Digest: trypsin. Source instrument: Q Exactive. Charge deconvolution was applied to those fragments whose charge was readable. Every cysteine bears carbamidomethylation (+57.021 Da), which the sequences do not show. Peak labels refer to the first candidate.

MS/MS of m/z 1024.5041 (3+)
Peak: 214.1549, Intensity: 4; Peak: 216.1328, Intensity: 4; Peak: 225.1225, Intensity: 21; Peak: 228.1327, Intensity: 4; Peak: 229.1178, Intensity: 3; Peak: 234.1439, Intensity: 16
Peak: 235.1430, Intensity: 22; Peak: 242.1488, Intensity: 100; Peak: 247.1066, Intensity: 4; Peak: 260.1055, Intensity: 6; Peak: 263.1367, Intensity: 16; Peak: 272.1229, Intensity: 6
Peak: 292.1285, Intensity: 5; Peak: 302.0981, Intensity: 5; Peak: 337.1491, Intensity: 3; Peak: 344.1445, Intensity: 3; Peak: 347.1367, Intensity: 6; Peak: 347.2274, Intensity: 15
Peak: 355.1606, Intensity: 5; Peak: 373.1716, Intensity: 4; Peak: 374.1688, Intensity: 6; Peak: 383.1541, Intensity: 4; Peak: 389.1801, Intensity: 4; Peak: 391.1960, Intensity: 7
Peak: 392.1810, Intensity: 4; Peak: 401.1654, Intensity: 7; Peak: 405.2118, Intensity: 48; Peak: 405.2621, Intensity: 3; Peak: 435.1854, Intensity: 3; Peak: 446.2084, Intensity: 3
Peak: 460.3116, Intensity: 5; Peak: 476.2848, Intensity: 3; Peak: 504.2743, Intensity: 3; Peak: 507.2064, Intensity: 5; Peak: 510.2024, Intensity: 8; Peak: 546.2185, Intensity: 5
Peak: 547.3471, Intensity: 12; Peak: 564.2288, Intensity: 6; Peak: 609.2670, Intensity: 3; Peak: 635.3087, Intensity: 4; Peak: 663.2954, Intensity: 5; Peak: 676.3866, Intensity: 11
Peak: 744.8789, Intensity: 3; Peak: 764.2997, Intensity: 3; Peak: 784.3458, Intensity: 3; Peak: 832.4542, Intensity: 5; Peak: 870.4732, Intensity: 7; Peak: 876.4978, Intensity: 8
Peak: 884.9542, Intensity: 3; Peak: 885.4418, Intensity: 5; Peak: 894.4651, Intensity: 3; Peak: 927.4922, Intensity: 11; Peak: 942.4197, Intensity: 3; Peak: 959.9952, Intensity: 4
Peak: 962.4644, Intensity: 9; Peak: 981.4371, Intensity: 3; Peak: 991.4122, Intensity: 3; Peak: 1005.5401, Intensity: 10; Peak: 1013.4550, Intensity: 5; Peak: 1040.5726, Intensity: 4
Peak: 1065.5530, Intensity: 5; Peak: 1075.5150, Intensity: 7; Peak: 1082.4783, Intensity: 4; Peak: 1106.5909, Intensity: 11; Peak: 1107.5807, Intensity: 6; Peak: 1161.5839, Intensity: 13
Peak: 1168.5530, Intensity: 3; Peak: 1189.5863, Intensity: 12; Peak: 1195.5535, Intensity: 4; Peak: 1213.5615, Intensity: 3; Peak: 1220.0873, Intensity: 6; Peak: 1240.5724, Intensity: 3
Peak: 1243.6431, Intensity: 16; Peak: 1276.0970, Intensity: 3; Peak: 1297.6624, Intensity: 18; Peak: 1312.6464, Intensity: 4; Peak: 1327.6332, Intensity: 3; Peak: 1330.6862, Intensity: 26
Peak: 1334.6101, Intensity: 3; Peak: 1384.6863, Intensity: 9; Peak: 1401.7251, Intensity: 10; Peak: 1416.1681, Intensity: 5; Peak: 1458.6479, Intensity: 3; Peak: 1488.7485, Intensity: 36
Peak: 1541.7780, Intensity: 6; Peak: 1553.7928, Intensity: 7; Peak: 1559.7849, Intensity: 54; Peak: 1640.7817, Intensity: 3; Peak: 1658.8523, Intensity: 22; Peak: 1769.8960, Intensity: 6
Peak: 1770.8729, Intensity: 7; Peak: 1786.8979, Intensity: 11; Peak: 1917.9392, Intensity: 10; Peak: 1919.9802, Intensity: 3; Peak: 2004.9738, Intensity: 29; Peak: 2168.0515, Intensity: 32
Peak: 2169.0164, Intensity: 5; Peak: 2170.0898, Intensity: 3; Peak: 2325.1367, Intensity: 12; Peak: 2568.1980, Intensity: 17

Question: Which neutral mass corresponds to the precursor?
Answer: The calculation (m/z − 1.00728) × 3 returns 3070.490 Da.

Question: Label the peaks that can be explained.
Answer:
234.1439 → y2
347.2274 → y3
460.3116 → y4
547.3471 → y5
676.3866 → y6
876.4978 → y8
1005.5401 → y9
1106.5909 → y10
1243.6431 → y11
1330.6862 → y12
1401.7251 → y13
1488.7485 → y14
744.8789 → y14 2+
1559.7849 → y15
1658.8523 → y16
1786.8979 → y17
1917.9392 → y18
2004.9738 → y19
2168.0515 → y20
1220.0873 → y23 2+
2568.1980 → y24
242.1488 → b2
405.2118 → b3
504.2743 → b4
216.1328 → y2-H2O
1384.6863 → y13-NH3
1541.7780 → y15-H2O
1769.8960 → y17-NH3
884.9542 → y17-H2O 2+
885.4418 → y17-NH3 2+
1075.5150 → y20-H2O 2+
1276.0970 → y24-NH3 2+
225.1225 → b2-NH3
214.1549 → a2
476.2848 → a4
228.1327 → int QV
229.1178 → int VE
235.1430 → int YV-CO
260.1055 → int MQ
263.1367 → int YV
272.1229 → int DGV
292.1285 → int QY
302.0981 → int EDG
344.1445 → int VED
347.1367 → int SMQ
374.1688 → int YVE-H2O
391.1960 → int QYV
392.1810 → int YVE
401.1654 → int VEDG
435.1854 → int DGVY
446.2084 → int SMQV
507.2064 → int YVED
510.2024 → int YSMQ

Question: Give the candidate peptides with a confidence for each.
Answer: {"LQYVEDGVYSMQVASASHTESLESLLSK": 0.99}

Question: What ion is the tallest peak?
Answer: Ion b2 is the peak at m/z 242.1488: the first 2 residues (LQ), charge 1+.

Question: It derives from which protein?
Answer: Cytoskeleton-associated protein 4 (Ckap4, D3ZH41), residues 393 to 420.

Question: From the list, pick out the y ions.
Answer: y2, y3, y4, y5, y6, y8, y9, y10, y11, y12, y13, y14, y15, y16, y17, y18, y19, y20, y23 and y24.

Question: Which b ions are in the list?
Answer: b2, b3 and b4.